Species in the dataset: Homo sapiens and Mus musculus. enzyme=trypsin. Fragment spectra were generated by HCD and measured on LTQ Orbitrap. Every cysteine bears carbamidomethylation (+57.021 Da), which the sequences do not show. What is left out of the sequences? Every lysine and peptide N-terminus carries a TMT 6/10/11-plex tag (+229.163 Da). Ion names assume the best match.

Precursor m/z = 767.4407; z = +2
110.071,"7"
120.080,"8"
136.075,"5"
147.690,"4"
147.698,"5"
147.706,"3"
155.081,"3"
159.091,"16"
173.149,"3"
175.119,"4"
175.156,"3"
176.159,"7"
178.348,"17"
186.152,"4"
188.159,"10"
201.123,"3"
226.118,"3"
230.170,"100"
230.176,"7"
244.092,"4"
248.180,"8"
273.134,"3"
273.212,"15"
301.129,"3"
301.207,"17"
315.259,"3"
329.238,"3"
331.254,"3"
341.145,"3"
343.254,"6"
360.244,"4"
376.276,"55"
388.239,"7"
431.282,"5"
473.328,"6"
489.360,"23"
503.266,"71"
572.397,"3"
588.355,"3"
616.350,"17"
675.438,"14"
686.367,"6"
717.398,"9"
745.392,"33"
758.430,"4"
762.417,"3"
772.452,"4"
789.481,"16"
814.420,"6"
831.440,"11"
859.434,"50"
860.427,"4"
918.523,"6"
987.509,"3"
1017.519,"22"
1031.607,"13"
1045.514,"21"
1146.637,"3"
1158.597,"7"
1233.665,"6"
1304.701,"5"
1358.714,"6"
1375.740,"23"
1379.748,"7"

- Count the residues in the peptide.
  A total of 9 residues.

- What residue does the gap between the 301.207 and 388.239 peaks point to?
  Gap of 87.032 observed, consistent with residue mass 87.032 for serine (S).

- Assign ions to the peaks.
  Imm-W 159.09 | whole tag 230.17 | EN internal 244.09 | NW-CO internal 273.13 | a1 273.21 | NW internal 301.13 | b1 301.21 | a2 360.24 | y1 376.28 | b2 388.24 | y2 489.36 | b3 503.27 | a4 588.36 | b4 616.35 | y3 675.44 | a5 717.40 | b5 745.39 | precursor-H2O^2 758.43 | y4-NH3 772.45 | y4 789.48 | a6 831.44 | b6 859.43 | y5 918.52 | a7 1017.52 | y6 1031.61 | b7 1045.51 | y7 1146.64 | b8 1158.60 | y8 1233.67

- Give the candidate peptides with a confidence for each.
  ASDLENWIK, 0.90

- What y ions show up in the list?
  y1, y2, y3, y4, y5, y6, y7 and y8.